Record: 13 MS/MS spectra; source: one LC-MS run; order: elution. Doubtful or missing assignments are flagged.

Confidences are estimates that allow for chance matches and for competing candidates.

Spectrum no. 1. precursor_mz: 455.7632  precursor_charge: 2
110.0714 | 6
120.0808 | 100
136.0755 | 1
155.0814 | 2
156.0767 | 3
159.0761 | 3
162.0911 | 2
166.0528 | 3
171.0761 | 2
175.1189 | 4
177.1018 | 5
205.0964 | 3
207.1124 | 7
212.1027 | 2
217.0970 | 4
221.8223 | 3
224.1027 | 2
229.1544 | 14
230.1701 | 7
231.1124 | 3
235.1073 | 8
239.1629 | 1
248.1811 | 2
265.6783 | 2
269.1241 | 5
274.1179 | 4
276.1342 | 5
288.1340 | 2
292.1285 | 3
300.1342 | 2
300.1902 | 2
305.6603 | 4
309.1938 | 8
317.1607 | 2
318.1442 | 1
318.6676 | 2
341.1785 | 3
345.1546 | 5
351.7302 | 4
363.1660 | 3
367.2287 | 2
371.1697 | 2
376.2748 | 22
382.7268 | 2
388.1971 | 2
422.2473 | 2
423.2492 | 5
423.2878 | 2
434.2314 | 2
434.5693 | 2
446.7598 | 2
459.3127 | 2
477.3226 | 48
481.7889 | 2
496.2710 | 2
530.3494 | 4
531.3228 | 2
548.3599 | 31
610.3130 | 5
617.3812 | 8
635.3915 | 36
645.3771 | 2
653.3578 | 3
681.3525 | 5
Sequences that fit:
1) AGFSATK(tmt): 90%
Chemical formula: C38[13C]4H68N9[15N]O12
Precursor error: -0.5 ppm
Intensity explained: 74%
Bonds covered: 4 of 6
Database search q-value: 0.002
Observed mass: 909.512 Da
Annotation:
* 376.2748 = y1
* 477.3226 = y2
* 548.3599 = y3
* 635.3915 = y4
* 276.1342 = b3
* 363.1660 = b4
* 459.3127 = y2-18
* 530.3494 = y3-18
* 617.3812 = y4-18
* 309.1938 = y4-18(2+)
* 382.7268 = y5-18(2+)
* 345.1546 = b4-18
* 446.7598 = precursor-18(2+)
* 159.0761 = internal-SA
* 177.1018 = internal-GF-28
* 205.0964 = internal-GF
* 207.1124 = internal-FS-28
* 217.0970 = internal-FS-18
* 235.1073 = internal-FS
* 274.1179 = internal-GFS-18
* 292.1285 = internal-GFS
* 120.0808 = F immonium
* 230.1701 = intact tag

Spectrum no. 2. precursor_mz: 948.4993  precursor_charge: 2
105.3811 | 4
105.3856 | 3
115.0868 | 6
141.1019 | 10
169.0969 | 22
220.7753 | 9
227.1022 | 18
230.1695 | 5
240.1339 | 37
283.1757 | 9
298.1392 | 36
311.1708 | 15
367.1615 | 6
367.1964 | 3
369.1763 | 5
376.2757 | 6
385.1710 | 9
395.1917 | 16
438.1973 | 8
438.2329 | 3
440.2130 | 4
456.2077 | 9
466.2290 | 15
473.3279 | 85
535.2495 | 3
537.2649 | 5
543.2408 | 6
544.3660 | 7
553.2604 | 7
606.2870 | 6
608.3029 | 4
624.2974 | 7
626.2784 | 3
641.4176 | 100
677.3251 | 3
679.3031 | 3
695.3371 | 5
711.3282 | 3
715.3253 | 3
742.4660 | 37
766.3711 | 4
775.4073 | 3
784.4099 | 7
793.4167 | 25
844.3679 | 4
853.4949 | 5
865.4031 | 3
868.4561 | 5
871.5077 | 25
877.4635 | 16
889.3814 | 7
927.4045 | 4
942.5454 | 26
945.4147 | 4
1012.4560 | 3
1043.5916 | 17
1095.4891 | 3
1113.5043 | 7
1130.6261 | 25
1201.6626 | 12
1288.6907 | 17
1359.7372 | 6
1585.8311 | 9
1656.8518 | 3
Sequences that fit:
1) AAPAPEASASTAETPAPK(tmt): 99%
Chemical formula: C79[13C]4H135N20[15N]O29
Precursor error: +0.1 ppm
Intensity explained: 87%
Bonds covered: 15 of 17
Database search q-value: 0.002
Observed mass: 1894.984 Da
Annotation:
* 376.2757 = y1
* 473.3279 = y2
* 544.3660 = y3
* 641.4176 = y4
* 742.4660 = y5
* 871.5077 = y6
* 942.5454 = y7
* 1043.5916 = y8
* 1130.6261 = y9
* 1201.6626 = y10
* 1288.6907 = y11
* 1359.7372 = y12
* 1585.8311 = y14
* 793.4167 = y14(2+)
* 1656.8518 = y15
* 877.4635 = y16(2+)
* 240.1339 = b3
* 311.1708 = b4
* 537.2649 = b6
* 608.3029 = b7
* 695.3371 = b8
* 766.3711 = b9
* 853.4949 = y6-18
* 784.4099 = y14-18(2+)
* 868.4561 = y16-18(2+)
* 677.3251 = b8-18
* 115.0868 = a2
* 283.1757 = a4
* 141.1019 = internal-AP-28
* 169.0969 = internal-AP
* 227.1022 = internal-PE
* 298.1392 = internal-APE
* 367.1964 = internal-TPAP
* 369.1763 = internal-APEA
* 385.1710 = internal-PEAS
* 395.1917 = internal-PAPE
* 456.2077 = internal-PEASA
* 466.2290 = internal-PAPEA
* 543.2408 = internal-PEASAS
* 553.2604 = internal-PAPEAS
* 230.1695 = intact tag

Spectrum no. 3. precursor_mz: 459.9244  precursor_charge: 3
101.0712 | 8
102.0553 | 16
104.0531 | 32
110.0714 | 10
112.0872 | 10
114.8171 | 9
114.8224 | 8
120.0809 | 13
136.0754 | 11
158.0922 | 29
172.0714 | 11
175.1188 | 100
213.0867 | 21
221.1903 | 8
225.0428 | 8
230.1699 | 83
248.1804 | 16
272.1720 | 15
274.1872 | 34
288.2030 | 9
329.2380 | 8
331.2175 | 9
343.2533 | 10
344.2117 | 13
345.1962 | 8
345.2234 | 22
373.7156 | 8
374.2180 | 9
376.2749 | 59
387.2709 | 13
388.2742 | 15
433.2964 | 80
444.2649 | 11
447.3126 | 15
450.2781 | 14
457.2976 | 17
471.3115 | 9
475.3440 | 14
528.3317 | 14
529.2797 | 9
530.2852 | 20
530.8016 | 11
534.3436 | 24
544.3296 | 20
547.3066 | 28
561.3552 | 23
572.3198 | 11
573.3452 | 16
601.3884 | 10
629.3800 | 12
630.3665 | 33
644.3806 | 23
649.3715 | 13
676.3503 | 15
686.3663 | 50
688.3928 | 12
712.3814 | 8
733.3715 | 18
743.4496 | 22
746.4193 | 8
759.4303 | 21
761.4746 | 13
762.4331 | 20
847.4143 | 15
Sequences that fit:
1) (tmt)-NLN(deam)NMQGK(tmt): 85%
2) (tmt)-NLNN(deam)MQGK(tmt): 10%
Positional isomers that this scan does not fully resolve.
Chemical formula: C52[13C]8H102N14[15N]2O18S
Precursor error: +1.9 ppm
Intensity explained: 32%
Bonds covered: 7 of 7
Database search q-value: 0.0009
Observed mass: 1376.751 Da
Annotation, assuming the first:
* 376.2749 = y1
* 433.2964 = y2
* 561.3552 = y3
* 344.2117 = b1
* 457.2976 = b2
* 572.3198 = b3
* 686.3663 = b4
* 544.3296 = a3
* 101.0712 = Q immonium
* 104.0531 = M immonium
* 230.1699 = intact tag

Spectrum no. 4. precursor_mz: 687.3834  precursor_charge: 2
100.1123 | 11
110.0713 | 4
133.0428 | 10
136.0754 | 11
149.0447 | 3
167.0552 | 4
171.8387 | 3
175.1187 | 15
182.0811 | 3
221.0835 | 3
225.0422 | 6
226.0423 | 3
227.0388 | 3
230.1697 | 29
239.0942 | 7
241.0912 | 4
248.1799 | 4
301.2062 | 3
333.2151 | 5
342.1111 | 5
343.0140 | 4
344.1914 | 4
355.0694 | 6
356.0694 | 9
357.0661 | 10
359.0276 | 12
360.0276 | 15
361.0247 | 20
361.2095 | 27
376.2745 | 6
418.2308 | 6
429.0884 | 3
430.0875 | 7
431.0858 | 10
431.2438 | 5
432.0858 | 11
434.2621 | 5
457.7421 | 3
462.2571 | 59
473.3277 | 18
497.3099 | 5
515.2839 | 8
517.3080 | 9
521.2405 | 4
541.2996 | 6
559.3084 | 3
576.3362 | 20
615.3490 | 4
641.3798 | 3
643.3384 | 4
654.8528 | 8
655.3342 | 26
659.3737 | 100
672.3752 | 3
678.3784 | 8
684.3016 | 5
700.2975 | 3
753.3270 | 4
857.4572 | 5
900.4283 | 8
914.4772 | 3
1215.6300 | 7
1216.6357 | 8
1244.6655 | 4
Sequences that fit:
1) (tmt)-GGSPISEGVSVR: 75%
Observed mass: 1372.752 Da
Annotation:
* 175.1187 = y1
* 517.3080 = y5
* 431.2438 = b3
* 641.3798 = b5
* 857.4572 = b7
* 914.4772 = b8
* 344.1914 = y3-17
* 678.3784 = precursor-18(2+)
* 230.1697 = intact tag

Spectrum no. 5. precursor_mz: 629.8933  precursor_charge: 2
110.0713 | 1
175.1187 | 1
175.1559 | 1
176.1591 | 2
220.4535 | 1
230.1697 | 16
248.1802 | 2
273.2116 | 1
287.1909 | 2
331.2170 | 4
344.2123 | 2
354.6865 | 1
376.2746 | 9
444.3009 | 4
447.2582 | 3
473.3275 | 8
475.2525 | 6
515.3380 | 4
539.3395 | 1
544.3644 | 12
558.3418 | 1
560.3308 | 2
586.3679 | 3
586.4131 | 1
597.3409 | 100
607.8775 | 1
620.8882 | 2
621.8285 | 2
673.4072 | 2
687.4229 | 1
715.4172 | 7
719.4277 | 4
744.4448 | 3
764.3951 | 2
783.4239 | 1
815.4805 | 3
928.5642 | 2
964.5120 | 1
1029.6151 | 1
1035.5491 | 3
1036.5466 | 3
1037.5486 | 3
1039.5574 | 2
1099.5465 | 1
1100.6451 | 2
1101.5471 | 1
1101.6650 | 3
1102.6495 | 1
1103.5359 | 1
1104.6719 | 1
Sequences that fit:
1) (tmt)-TLAAEPAK(tmt): 98%
Chemical formula: C51[13C]8H101N11[15N]2O16
Precursor error: +1.8 ppm
Intensity explained: 28%
Bonds covered: 6 of 7
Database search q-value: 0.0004
Observed mass: 1257.772 Da
Specificity: one end was not made by the enzyme
Annotation:
* 376.2746 = y1
* 544.3644 = y3
* 673.4072 = y4
* 744.4448 = y5
* 815.4805 = y6
* 928.5642 = y7
* 331.2170 = b1
* 444.3009 = b2
* 515.3380 = b3
* 715.4172 = b5
* 687.4229 = a5
* 620.8882 = precursor-18(2+)
* 230.1697 = intact tag

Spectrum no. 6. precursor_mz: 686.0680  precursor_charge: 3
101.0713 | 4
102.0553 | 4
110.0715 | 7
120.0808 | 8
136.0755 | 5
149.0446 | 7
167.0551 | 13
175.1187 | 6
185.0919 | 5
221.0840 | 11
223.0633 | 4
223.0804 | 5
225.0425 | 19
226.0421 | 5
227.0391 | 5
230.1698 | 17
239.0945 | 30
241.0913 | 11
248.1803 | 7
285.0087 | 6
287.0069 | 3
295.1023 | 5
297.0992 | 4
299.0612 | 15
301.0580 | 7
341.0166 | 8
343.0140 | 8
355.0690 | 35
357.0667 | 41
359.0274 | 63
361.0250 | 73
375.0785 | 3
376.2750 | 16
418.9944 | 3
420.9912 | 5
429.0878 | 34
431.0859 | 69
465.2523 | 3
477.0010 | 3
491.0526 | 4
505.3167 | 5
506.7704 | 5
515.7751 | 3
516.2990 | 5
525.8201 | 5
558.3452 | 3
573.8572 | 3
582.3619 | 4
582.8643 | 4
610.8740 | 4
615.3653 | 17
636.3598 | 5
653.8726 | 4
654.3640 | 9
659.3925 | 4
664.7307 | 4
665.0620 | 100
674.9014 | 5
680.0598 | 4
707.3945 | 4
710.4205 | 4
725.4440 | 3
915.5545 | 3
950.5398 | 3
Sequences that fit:
1) (tmt)-K(tmt)QFTSIGQAMEK(tmt) selected as M+1: 85%
Chemical formula: C83[13C]12H158N19[15N]3O25S
Intensity explained: 12%
Bonds covered: 7 of 11
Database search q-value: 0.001
Observed mass: 2055.182 Da (M+1 peak)
Annotation:
* 376.2750 = y1
* 505.3167 = y2
* 636.3598 = y3
* 707.3945 = y4
* 525.8201 = b5(2+)
* 582.3619 = b6(2+)
* 610.8740 = b7(2+)
* 674.9014 = b8(2+)
* 710.4205 = b9(2+)
* 680.0598 = precursor-17(3+)
* 101.0713 = Q immonium
* 102.0553 = E immonium
* 120.0808 = F immonium
* 230.1698 = intact tag
* 582.8643 = b6(2+) M+1

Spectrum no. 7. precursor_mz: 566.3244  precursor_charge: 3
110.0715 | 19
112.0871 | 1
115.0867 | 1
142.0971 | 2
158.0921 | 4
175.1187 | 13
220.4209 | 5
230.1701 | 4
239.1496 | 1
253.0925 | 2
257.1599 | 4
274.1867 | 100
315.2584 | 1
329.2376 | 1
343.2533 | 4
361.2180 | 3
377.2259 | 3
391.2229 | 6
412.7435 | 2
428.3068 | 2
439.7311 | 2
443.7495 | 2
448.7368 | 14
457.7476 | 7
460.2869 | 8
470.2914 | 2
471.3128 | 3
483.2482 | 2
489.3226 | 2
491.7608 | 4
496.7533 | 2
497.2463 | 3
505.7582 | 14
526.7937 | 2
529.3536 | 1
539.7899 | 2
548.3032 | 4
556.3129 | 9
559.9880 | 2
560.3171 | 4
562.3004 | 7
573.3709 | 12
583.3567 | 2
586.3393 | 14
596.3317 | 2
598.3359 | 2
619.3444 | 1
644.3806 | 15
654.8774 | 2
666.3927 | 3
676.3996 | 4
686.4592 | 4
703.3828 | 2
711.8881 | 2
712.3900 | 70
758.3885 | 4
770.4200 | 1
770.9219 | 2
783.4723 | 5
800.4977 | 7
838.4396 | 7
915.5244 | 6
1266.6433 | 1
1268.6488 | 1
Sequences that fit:
1) (tmt)-VVTDHDNLLVSVR selected as M+1: 99%
Chemical formula: C71[13C]4H127N20[15N]O23
Intensity explained: 77%
Bonds covered: 12 of 12
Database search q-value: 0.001
Observed mass: 1695.951 Da (M+1 peak)
Annotation:
* 175.1187 = y1
* 274.1867 = y2
* 361.2180 = y3
* 460.2869 = y4
* 573.3709 = y5
* 686.4592 = y6
* 800.4977 = y7
* 915.5244 = y8
* 526.7937 = y9(2+)
* 1268.6488 = y11
* 329.2376 = b1
* 428.3068 = b2
* 529.3536 = b3
* 644.3806 = b4
* 391.2229 = b5(2+)
* 448.7368 = b6(2+)
* 505.7582 = b7(2+)
* 562.3004 = b8(2+)
* 711.8881 = b11(2+)
* 158.0921 = y1-17
* 257.1599 = y2-17
* 783.4723 = y7-17
* 439.7311 = b6-18(2+)
* 496.7533 = b7-18(2+)
* 497.2463 = b7-17(2+)
* 703.3828 = b11-17(2+)
* 559.9880 = precursor-18(3+)
* 560.3171 = precursor-17(3+)
* 253.0925 = internal-DH
* 110.0715 = H immonium
* 112.0871 = R-17 immonium
* 230.1701 = intact tag
* 712.3900 = b11(2+) M+1

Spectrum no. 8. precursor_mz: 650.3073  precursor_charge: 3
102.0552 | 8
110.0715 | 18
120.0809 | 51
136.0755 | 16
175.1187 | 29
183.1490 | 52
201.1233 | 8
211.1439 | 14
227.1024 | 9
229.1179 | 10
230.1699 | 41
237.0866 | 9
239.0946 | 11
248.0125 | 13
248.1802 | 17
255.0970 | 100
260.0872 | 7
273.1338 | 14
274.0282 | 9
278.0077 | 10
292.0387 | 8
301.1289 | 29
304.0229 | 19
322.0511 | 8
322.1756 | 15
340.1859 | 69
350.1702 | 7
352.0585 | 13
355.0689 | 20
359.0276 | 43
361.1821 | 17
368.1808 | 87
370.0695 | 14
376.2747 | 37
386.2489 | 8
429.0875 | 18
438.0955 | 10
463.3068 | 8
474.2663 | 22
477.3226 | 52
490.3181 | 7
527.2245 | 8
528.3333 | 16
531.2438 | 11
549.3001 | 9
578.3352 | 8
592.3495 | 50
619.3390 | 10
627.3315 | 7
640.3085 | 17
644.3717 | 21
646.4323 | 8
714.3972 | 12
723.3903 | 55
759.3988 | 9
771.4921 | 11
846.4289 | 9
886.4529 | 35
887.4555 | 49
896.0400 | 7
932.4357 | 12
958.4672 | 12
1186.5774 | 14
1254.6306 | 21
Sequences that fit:
1) HYPEIFGSGDSDGLLADR: 98%
Chemical formula: C85H125N23O30
Precursor error: +1.9 ppm
Intensity explained: 20%
Bonds covered: 9 of 17
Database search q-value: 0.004
Observed mass: 1947.900 Da
Annotation:
* 175.1187 = y1
* 361.1821 = y3
* 474.2663 = y4
* 644.3717 = y6
* 759.3988 = y7
* 846.4289 = y8
* 301.1289 = b2
* 527.2245 = b4
* 640.3085 = b5
* 273.1338 = a2
* 102.0552 = E immonium
* 110.0715 = H immonium
* 120.0809 = F immonium
* 136.0755 = Y immonium

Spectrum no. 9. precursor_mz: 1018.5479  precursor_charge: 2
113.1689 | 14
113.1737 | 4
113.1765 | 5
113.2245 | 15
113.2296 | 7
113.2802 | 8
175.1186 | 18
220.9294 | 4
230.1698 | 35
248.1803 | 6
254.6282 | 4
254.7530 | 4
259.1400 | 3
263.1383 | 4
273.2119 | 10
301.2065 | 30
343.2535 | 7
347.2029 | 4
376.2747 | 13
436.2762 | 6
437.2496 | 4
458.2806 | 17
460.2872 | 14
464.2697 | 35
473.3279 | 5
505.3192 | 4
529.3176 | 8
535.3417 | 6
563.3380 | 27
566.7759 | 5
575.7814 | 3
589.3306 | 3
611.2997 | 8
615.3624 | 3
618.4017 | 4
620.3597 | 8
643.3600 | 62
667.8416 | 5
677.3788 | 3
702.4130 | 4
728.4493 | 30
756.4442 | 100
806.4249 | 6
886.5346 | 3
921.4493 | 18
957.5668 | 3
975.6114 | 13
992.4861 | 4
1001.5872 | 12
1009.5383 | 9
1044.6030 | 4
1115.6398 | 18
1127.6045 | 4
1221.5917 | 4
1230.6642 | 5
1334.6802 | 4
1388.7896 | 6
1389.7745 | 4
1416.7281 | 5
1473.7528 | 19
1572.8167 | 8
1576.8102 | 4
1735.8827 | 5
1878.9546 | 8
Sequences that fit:
1) (tmt)-AYVGGEDASAAILELATR: 99%
Chemical formula: C86[13C]4H147N22[15N]O30
Precursor error: +1.2 ppm
Intensity explained: 46%
Bonds covered: 16 of 17
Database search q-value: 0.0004
Observed mass: 2035.081 Da
Specificity: one end was not made by the enzyme
Annotation:
* 175.1186 = y1
* 347.2029 = y3
* 460.2872 = y4
* 589.3306 = y5
* 702.4130 = y6
* 886.5346 = y8
* 957.5668 = y9
* 1044.6030 = y10
* 1115.6398 = y11
* 1230.6642 = y12
* 1416.7281 = y14
* 1473.7528 = y15
* 1572.8167 = y16
* 1735.8827 = y17
* 301.2065 = b1
* 464.2697 = b2
* 563.3380 = b3
* 620.3597 = b4
* 677.3788 = b5
* 806.4249 = b6
* 921.4493 = b7
* 992.4861 = b8
* 1221.5917 = b11
* 1334.6802 = b12
* 1576.8102 = b14
* 259.1400 = y2-17
* 273.2119 = a1
* 436.2762 = a2
* 535.3417 = a3
* 1009.5383 = precursor-18(2+)
* 263.1383 = internal-YV
* 230.1698 = intact tag

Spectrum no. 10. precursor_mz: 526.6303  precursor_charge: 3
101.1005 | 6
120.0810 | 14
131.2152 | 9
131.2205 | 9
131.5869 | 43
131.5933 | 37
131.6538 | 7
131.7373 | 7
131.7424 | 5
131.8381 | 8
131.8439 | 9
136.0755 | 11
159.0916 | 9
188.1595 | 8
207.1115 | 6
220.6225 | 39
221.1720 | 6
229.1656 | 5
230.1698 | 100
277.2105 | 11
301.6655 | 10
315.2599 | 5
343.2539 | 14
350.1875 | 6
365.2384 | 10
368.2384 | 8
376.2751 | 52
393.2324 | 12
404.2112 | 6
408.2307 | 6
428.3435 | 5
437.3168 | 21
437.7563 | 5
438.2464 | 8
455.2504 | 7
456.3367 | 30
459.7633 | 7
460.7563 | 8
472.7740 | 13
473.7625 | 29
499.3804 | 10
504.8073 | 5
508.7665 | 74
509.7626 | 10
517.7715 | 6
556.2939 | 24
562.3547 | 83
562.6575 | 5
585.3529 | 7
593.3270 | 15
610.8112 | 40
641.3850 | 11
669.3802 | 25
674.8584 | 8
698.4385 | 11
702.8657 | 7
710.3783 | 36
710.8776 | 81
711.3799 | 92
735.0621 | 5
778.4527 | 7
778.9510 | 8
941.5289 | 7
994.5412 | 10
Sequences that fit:
1) (tmt)-YYLPLDWK(tmt) with a sodium ion in place of a proton (+21.982 Da); the site is not settled: 90%
Observed mass: 1576.869 Da
Annotation:
* 376.2751 = y1
* 562.3547 = y2
* 350.1875 = y3(2+)
* 455.2504 = y5(2+)
* 593.3270 = y7(2+)
* 393.2324 = b1
* 556.2939 = b2
* 669.3802 = b3
* 365.2384 = a1
* 641.3850 = a3
* 136.0755 = Y immonium
* 159.0916 = W immonium
* 230.1698 = intact tag

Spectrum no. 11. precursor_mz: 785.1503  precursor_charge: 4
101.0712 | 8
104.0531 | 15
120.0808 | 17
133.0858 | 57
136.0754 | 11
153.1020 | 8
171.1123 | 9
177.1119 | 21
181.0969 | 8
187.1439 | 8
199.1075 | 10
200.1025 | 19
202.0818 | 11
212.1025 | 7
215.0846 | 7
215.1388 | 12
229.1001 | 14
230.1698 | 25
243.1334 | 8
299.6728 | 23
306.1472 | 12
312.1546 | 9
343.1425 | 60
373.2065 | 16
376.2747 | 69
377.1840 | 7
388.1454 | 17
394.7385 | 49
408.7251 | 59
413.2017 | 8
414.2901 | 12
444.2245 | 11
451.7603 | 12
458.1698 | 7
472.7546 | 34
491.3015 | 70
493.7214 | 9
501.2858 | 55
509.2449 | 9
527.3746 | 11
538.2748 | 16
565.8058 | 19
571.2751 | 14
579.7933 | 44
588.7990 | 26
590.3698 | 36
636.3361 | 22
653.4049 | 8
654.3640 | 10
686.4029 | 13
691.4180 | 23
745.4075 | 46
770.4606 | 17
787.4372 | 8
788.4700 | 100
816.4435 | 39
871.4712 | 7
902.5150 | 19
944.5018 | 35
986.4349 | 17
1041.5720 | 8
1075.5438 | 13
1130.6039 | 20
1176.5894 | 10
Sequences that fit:
1) (tmt)-EAAPFAQMTLESINSADPMNPTVDK(tmt) selected as M+2: 90%
2) (tmt)-EAAPFAQMTLESIN(deam)SADPMNPTVDK(tmt) selected as M+1: 5%
The extra dalton could be deamidation or an isotope peak.
Chemical formula: C130[13C]8H221N31[15N]2O45S2
Intensity explained: 64%
Bonds covered: 13 of 24
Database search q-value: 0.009
Observed mass: 3136.572 Da (M+2 peak)
Annotation, assuming the first:
* 376.2747 = y1
* 491.3015 = y2
* 590.3698 = y3
* 691.4180 = y4
* 788.4700 = y5
* 394.7385 = y5(2+)
* 902.5150 = y6
* 451.7603 = y6(2+)
* 1130.6039 = y8
* 565.8058 = y8(2+)
* 501.2858 = b3
* 745.4075 = b5
* 816.4435 = b6
* 944.5018 = b7
* 1075.5438 = b8
* 1176.5894 = b9
* 770.4606 = y5-18
* 171.1123 = internal-PT-28
* 181.0969 = internal-PT-18
* 187.1439 = internal-TL-28
* 199.1075 = internal-PT
* 200.1025 = internal-AQ
* 202.0818 = internal-NS
* 212.1025 = internal-NP
* 215.1388 = internal-TL
* 229.1001 = internal-PM
* 243.1334 = internal-LE
* 343.1425 = internal-PMN
* 388.1454 = internal-NSAD
* 413.2017 = internal-PTVD
* 444.2245 = internal-PFAQ
* 458.1698 = internal-DPMN
* 101.0712 = Q immonium
* 104.0531 = M immonium
* 120.0808 = F immonium
* 230.1698 = intact tag

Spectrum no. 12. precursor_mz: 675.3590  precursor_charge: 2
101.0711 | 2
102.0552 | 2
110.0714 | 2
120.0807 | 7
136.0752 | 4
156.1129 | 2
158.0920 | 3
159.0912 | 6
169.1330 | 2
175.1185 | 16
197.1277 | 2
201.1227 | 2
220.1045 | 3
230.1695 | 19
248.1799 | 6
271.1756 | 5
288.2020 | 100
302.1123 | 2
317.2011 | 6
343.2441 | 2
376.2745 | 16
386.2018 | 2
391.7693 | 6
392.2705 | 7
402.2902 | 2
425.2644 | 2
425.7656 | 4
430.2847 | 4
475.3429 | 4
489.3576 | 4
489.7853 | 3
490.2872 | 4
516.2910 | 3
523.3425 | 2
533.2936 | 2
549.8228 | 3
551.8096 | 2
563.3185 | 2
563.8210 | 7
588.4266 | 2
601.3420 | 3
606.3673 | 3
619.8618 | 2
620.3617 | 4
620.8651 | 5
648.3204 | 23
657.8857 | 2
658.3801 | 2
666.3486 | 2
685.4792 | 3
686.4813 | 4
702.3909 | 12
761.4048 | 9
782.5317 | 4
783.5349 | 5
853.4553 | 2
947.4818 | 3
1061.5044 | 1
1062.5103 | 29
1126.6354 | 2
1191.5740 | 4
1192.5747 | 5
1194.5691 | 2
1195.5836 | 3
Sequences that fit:
1) (tmt)-SICDLWDLR: 99%
Chemical formula: C57[13C]4H97N14[15N]O17S
Precursor error: +1.7 ppm
Intensity explained: 60%
Bonds covered: 8 of 8
Observed mass: 1348.703 Da
Annotation:
* 175.1185 = y1
* 288.2020 = y2
* 702.3909 = y5
* 317.2011 = b1
* 430.2847 = b2
* 533.2936 = b3
* 648.3204 = b4
* 761.4048 = b5
* 947.4818 = b6
* 1062.5103 = b7
* 158.0920 = y1-17
* 271.1756 = y2-17
* 386.2018 = y3-17
* 402.2902 = a2
* 666.3486 = precursor-18(2+)
* 302.1123 = internal-WD
* 159.0912 = W immonium
* 230.1695 = intact tag

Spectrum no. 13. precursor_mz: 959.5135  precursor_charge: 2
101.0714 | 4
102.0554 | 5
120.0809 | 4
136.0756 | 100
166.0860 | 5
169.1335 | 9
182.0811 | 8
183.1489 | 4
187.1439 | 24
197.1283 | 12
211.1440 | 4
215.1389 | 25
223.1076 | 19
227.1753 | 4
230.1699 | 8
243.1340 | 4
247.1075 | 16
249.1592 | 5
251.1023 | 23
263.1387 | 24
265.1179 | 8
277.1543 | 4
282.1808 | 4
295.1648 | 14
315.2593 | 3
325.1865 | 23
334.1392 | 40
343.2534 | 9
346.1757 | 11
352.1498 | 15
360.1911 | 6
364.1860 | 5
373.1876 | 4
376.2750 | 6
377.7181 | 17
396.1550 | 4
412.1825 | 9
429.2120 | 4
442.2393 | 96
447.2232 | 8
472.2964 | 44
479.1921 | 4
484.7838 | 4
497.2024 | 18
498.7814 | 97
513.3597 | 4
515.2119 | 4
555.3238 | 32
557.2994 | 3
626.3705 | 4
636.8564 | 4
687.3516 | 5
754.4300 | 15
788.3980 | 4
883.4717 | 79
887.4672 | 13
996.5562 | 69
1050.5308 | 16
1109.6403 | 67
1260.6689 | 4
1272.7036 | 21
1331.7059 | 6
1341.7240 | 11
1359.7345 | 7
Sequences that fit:
1) (tmt)-NLDDTVYPLAPVQPF: 80%
Observed mass: 1917.012 Da
Annotation:
* 166.0860 = y1
* 263.1387 = y2
* 687.3516 = b4
* 788.3980 = b5
* 887.4672 = b6
* 1050.5308 = b7
* 1260.6689 = b9
* 1331.7059 = b10
* 373.1876 = y3-18
* 101.0714 = Q immonium
* 120.0809 = F immonium
* 136.0756 = Y immonium
* 230.1699 = intact tag

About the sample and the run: Source species: Oceanidesulfovibrio marinus. Experimental condition: run type: fraction series; strain: CS1; material: cells. The peptides come from proteins digested with trypsin. MS2 spectra: HCD, acquired on Q Exactive Plus.